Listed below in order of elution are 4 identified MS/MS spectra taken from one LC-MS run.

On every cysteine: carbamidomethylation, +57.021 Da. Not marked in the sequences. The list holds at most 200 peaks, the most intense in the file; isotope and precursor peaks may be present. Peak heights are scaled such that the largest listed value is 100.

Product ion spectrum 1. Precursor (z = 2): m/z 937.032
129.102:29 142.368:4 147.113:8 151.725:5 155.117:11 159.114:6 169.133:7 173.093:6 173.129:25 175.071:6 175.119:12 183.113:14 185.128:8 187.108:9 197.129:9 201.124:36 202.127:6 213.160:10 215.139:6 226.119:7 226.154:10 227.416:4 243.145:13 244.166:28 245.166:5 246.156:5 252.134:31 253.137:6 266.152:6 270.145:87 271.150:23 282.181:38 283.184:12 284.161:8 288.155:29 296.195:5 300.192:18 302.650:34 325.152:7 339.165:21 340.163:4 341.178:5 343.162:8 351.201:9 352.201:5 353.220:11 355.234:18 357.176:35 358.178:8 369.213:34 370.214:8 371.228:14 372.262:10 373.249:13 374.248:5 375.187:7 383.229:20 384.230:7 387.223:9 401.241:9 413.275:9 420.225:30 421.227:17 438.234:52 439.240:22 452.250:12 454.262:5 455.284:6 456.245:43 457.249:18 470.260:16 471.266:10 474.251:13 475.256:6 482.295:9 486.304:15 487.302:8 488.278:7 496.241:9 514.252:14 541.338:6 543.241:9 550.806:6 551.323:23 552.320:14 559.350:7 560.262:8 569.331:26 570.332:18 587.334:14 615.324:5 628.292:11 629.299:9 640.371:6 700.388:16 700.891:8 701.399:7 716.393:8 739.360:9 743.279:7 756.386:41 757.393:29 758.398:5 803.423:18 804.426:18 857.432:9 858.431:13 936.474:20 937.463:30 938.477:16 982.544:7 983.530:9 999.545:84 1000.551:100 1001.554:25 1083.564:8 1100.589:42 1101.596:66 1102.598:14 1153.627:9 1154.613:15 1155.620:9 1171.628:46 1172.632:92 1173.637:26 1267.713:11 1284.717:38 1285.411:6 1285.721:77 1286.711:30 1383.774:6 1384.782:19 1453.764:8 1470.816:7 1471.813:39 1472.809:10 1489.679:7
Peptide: ISSISVIATPVSTENKPK at M+2 (almost certain, 99%)
Ion assignments:
ion	m/z
y1-H2O	129.102
y1	147.113
a2	173.129
b2-H2O	183.113
b2	201.124
b2 isotope	202.127
y2-H2O	226.154
y2	244.166
PVS-H2O internal	266.152
b3-H2O	270.145
b3-H2O isotope	271.150
ISV-H2O internal	282.181
ISV-H2O internal isotope	283.184
PVS internal	284.161
b3	288.155
ISV internal	300.192
y3-NH3	355.234
ATPV internal	369.213
ATPV internal isotope	370.214
SVIA internal	371.228
y3	372.262
SSIS internal	375.187
b4-H2O	383.229
b4-H2O isotope	384.230
SISV internal	387.223
b4	401.241
ISVI internal	413.275
b5-H2O	470.260
b5-H2O isotope	471.266
y4	486.304
b5	488.278
PVSTE internal	514.252
y10²⁺	550.806
b6-H2O	569.331
b6-H2O isotope	570.332
b6	587.334
PVSTEN internal	628.292
PVSTEN internal isotope	629.299
y6	716.393
y7	803.423
y7 isotope	804.426
y9	999.545
y9 isotope	1000.551
y9 2nd isotope	1001.554
y10-NH3	1083.564
y10	1100.589
y10 isotope	1101.596
y10 2nd isotope	1102.598
y11-H2O	1153.627
y11-NH3	1154.613
y11-NH3 isotope	1155.620
y11	1171.628
y11 isotope	1172.632
y11 2nd isotope	1173.637
y12-NH3	1267.713
y12	1284.717
y12 isotope	1285.721
y13	1383.774
y13 isotope	1384.782
y14-NH3	1453.764
y14	1470.816
y14 isotope	1471.813
y14 2nd isotope	1472.809

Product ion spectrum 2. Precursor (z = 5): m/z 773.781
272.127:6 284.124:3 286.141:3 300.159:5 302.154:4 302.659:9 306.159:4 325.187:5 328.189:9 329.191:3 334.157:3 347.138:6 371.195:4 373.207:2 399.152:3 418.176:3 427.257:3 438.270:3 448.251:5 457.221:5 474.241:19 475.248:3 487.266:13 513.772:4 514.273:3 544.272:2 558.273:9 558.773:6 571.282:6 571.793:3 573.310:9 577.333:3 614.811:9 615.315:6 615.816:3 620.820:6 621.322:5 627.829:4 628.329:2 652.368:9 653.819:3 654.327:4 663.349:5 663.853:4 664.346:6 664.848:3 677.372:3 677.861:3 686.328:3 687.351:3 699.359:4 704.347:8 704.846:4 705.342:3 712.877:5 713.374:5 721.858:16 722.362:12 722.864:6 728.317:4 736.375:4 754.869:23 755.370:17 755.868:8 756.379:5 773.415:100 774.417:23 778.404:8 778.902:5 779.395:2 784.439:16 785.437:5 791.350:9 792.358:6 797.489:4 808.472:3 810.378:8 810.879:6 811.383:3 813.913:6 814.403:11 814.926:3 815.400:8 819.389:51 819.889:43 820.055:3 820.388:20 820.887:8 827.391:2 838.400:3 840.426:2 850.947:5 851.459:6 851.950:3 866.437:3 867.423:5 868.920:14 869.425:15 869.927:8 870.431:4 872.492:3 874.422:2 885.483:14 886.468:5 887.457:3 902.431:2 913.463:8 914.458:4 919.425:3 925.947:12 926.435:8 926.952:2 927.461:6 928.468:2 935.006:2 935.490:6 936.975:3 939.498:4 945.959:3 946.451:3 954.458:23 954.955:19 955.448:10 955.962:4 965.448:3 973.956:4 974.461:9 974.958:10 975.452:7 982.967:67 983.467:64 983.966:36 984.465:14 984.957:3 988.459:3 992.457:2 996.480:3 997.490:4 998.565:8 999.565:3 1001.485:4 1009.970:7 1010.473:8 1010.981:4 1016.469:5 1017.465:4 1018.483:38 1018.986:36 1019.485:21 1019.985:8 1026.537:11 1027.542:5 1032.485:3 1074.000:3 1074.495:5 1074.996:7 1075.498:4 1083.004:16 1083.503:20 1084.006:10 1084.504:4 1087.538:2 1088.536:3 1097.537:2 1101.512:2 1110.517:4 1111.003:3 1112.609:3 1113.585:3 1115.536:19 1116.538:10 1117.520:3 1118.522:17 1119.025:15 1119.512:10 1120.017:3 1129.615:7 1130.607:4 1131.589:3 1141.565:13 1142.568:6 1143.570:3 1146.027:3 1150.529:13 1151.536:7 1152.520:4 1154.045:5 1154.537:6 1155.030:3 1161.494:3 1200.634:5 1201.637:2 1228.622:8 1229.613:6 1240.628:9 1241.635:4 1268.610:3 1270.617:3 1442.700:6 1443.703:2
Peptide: AMVDSMRPGAVIVDLAAEAGGNVETTRPGEMYVGGANR at M+3 (almost certain, 99%)
Ion assignments:
ion	m/z
AAE internal	272.127
PGE internal	284.124
b3	302.154
PGAV internal	325.187
IVD internal	328.189
IVD internal isotope	329.191
DLAA internal	371.195
VIVD internal	427.257
PGAVI internal	438.270
y5-NH3	457.221
y5	474.241
y5 isotope	475.248
b11²⁺	558.273
b11²⁺ isotope	558.773
y6	573.310
b12²⁺	614.811
b12²⁺ isotope	615.315
b12²⁺ 2nd isotope	615.816
y12²⁺	653.819
b13²⁺	664.346
b13²⁺ isotope	664.848
y13²⁺	704.347
y13²⁺ isotope	704.846
y13²⁺ 2nd isotope	705.342
b14²⁺	721.858
b14²⁺ isotope	722.362
b14²⁺ 2nd isotope	722.864
y7	736.375
y14²⁺	754.869
y14²⁺ isotope	755.370
y14²⁺ 2nd isotope	755.868
b15²⁺	778.404
b15²⁺ isotope	778.902
b7	791.350
b7 isotope	792.358
y15-H2O²⁺	810.378
y15-H2O²⁺ isotope	810.879
y15-H2O²⁺ 2nd isotope	811.383
b16²⁺	813.913
y15²⁺	819.389
y15²⁺ isotope	819.889
y15²⁺ 2nd isotope	820.388
y15²⁺ 3rd isotope	820.887
b17-H2O²⁺	840.426
y8	867.423
y16²⁺	868.920
y16²⁺ isotope	869.425
y16²⁺ 2nd isotope	869.927
y16²⁺ 3rd isotope	870.431
y17²⁺	925.947
y18²⁺	954.458
y18²⁺ isotope	954.955
y19-H2O²⁺	973.956
y19-NH3²⁺	974.461
y19-NH3²⁺ isotope	974.958
y19-NH3²⁺ 2nd isotope	975.452
y19²⁺	982.967
y19²⁺ isotope	983.467
y19²⁺ 2nd isotope	983.966
y19²⁺ 3rd isotope	984.465
b21-H2O²⁺	997.490
y20-NH3²⁺	1009.970
y20-NH3²⁺ isotope	1010.473
y20-NH3²⁺ 2nd isotope	1010.981
b10	1016.469
b10 isotope	1017.465
y20²⁺	1018.483
y20²⁺ isotope	1018.986
y20²⁺ 2nd isotope	1019.485
y20²⁺ 3rd isotope	1019.985
y21-H2O²⁺	1074.000
y21-NH3²⁺	1074.495
y21-NH3²⁺ isotope	1074.996
y21-NH3²⁺ 2nd isotope	1075.498
y21²⁺	1083.004
y21²⁺ isotope	1083.503
y21²⁺ 2nd isotope	1084.006
y21²⁺ 3rd isotope	1084.504
a11	1087.538
a11 isotope	1088.536
b11-H2O	1097.537
b11	1115.536
b11 isotope	1116.538
y22²⁺	1118.522
y22²⁺ isotope	1119.025
y11	1150.529
y11 isotope	1151.536
y23²⁺	1154.045
y23²⁺ isotope	1154.537
y23²⁺ 2nd isotope	1155.030
b12	1228.622
b14	1442.700
b14 isotope	1443.703

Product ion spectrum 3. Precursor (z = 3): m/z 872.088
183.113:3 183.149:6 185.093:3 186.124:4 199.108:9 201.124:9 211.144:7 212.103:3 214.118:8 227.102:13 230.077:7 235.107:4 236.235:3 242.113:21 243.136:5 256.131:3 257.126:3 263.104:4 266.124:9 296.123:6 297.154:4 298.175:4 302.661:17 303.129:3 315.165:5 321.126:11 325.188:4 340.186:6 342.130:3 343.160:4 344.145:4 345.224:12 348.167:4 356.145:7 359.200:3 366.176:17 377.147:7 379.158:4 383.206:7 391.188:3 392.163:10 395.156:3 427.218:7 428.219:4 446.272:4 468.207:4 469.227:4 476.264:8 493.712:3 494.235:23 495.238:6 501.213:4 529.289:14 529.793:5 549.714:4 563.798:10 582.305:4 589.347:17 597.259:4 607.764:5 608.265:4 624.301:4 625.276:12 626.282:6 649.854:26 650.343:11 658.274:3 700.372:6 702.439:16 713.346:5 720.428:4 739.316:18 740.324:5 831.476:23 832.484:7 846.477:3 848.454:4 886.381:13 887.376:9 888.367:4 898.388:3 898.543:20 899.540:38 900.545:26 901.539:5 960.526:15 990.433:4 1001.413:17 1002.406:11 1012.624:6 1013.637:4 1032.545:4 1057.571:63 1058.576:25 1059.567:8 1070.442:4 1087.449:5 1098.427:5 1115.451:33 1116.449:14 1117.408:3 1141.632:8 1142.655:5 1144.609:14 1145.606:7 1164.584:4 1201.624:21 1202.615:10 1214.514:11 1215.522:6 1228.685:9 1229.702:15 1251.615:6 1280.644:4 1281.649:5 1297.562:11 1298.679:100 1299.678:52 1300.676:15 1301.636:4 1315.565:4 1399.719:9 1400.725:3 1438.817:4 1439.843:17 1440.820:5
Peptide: DLHQMNFDNVTPGSPEEILMGIR at M+1 (almost certain, 99%)
Ion assignments:
ion	m/z
SP internal	185.093
NV-CO internal	186.124
TP internal	199.108
a2	201.124
NV internal	214.118
PE internal	227.102
DN internal	230.077
FD-CO internal	235.107
PGS internal	242.113
TPG internal	256.131
FD internal	263.104
HQ internal	266.124
NVT-H2O internal	297.154
VTP internal	298.175
NVT internal	315.165
TPGS internal	343.160
y3	345.224
b3-H2O	348.167
PEE internal	356.145
b3	366.176
NFD internal	377.147
PGSPE internal	468.207
PEEI internal	469.227
y4	476.264
b4	494.235
b4 isotope	495.238
b8²⁺	501.213
y9²⁺	529.289
y9²⁺ isotope	529.793
b9-NH3²⁺	549.714
y10-H2O²⁺	563.798
y5	589.347
b10²⁺	607.764
b10²⁺ isotope	608.265
b5	625.276
b5 isotope	626.282
y12²⁺	649.854
y13²⁺	700.372
y6	702.439
b6	739.316
b6 isotope	740.324
y7	831.476
y7 isotope	832.484
b7	886.381
y8	960.526
b8	1001.413
y9	1057.571
y9 isotope	1058.576
b9-NH3	1098.427
b9	1115.451
b9 isotope	1116.449
y10	1144.609
y10 isotope	1145.606
y11	1201.624
b10	1214.514
b10 isotope	1215.522
y12-H2O	1280.644
y12-NH3	1281.649
b11-H2O	1297.562
y12	1298.679
y12 isotope	1299.678
y12 2nd isotope	1300.676
b11	1315.565
y13	1399.719
y13 isotope	1400.725

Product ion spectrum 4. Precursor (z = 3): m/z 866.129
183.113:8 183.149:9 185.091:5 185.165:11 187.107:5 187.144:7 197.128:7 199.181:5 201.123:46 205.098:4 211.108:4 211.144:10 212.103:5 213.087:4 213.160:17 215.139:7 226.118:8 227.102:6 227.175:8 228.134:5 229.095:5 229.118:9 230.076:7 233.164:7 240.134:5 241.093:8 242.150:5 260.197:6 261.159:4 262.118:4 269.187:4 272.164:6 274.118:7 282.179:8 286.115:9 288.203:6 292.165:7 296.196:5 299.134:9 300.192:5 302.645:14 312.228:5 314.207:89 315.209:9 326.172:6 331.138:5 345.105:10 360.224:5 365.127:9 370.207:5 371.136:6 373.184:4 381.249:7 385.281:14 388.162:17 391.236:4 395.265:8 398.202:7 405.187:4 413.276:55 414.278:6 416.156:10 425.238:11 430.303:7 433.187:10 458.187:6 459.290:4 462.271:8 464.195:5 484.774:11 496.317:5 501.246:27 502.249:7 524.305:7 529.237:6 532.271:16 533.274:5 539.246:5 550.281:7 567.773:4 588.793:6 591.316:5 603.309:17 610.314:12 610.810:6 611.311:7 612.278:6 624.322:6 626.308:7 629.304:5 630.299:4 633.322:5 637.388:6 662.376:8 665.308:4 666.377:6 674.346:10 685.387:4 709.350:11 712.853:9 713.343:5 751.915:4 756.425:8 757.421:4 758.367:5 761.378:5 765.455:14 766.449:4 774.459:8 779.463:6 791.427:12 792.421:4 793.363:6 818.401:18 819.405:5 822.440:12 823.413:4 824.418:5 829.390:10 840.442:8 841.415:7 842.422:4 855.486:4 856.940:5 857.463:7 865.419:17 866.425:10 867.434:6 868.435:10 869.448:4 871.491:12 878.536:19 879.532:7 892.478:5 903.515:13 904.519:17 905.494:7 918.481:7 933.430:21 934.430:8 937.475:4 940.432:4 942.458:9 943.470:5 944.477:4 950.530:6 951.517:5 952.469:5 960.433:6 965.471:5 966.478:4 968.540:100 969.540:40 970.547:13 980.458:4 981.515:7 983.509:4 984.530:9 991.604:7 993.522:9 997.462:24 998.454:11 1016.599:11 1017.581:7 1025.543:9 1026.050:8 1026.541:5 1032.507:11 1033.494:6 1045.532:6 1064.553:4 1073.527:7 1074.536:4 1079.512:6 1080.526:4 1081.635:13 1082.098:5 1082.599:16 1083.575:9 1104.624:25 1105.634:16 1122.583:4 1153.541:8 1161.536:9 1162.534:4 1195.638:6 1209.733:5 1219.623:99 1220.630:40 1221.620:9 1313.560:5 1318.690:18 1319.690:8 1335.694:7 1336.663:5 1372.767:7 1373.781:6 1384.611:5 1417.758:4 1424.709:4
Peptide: GGGNFLTIGFCVYKIPPNTEGLLK at M+1 (highly likely, 90%)
Ion assignments:
ion	m/z
y3²⁺	187.144
GGN internal	229.095
y2	260.197
b4	286.115
GFC internal	365.127
VYK internal	391.236
a5	405.187
y4-NH3	413.276
y4-NH3 isotope	414.278
b5-NH3	416.156
y4	430.303
b5	433.187
GFCV internal	464.195
y9²⁺	484.774
b6-NH3	529.237
PPNTE internal	539.246
b7-H2O	629.304
b7-NH3	630.299
y7-H2O	756.425
y7-H2O isotope	757.421
y8	871.491
y16²⁺	918.481
y9-H2O	950.530
y9-NH3	951.517
y9	968.540
y9 isotope	969.540
y9 2nd isotope	970.547
y18²⁺	1025.543
y18²⁺ isotope	1026.050
y10	1081.635
y19²⁺	1082.098
y19²⁺ isotope	1082.599
y11	1209.733
y12	1372.767
y12 isotope	1373.781

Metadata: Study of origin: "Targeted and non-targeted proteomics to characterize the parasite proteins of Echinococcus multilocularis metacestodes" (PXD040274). The sample comes from Echinococcus multilocularis. Experimental condition: material: metacestode vesicle tissue; method: nanoLC C18, Q Exactive, data-dependent label-free. Protein digestion was performed with trypsin. Spectra were acquired by HCD fragmentation.